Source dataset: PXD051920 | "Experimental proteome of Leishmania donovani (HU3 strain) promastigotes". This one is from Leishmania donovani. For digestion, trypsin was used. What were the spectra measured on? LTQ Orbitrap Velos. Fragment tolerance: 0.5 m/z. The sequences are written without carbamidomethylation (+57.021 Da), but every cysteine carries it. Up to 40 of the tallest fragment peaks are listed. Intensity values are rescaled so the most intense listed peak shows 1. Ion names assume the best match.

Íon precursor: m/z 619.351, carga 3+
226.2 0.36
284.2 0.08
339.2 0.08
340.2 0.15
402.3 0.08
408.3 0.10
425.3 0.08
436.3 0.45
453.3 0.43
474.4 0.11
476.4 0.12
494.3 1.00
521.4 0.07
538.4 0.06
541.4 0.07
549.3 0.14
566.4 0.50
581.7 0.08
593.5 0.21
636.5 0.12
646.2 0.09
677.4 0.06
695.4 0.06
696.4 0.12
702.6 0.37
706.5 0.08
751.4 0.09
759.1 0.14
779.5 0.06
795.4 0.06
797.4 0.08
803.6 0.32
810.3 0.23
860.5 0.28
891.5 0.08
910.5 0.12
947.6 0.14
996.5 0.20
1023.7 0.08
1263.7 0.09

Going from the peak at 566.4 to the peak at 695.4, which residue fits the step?
The separation is 129.0, consistent with glutamate (E) at residue mass 129.0.

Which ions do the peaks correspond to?
494.3 y4, 566.4 b6, 436.3 b5-NH3, 453.3 b5, 702.6 y13²⁺, 803.6 y7, 860.5 y8, 810.3 b8, 593.5 y5, 996.5 b10, 340.2 b4, 549.3 b6-NH3 or y15³⁺, 759.1 y14²⁺, 947.6 y9, 476.4 y4-H2O, 474.4 y9²⁺, 646.2 y12²⁺, 1263.7 b13, 706.5 y6, 402.3 y7²⁺, 284.2 y2, 677.4 b7-H2O, 538.4 a6, 695.4 b7

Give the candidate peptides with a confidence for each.
GGPQLLEDVSGPLVPLHK
Chance of being right: 0.99
Close rivals: none